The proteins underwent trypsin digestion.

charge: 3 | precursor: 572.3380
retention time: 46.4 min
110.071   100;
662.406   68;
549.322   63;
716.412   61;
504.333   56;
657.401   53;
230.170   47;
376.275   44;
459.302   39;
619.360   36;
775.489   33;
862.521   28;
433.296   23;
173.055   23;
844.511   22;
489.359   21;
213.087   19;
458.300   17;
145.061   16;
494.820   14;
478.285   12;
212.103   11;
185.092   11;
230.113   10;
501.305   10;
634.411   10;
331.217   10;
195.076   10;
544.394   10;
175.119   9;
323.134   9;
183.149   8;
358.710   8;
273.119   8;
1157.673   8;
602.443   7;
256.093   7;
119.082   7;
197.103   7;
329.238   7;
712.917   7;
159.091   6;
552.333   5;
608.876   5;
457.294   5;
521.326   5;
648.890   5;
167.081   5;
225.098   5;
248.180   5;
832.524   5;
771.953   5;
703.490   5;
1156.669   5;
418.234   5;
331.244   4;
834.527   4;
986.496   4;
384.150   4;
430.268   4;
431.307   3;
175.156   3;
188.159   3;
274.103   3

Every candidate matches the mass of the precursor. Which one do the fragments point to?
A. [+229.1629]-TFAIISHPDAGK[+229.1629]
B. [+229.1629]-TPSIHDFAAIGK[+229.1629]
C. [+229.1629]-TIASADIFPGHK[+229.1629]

A - [+229.1629]-TFAIISHPDAGK[+229.1629]. Matched b and y ions per candidate: 12 for A, 3 for B and 2 for C.

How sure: strong
Identified fragments: immonium H at 110.07; b4 at 662.41; b3 at 549.32; y5 at 716.41; y3 at 504.33; intact tag at 230.17; y1 at 376.28; y4 at 619.36; b5 at 775.49; b6 at 862.52; y2 at 433.30; b6-H2O at 844.51; int PD at 213.09; b2 at 478.29; int PD-CO at 185.09; a4 at 634.41; b1 at 331.22; y5^2 at 358.71; int SH-CO at 197.10; a3 at 521.33; int SH at 225.10; y6-H2O^2 at 418.23; a6 at 834.53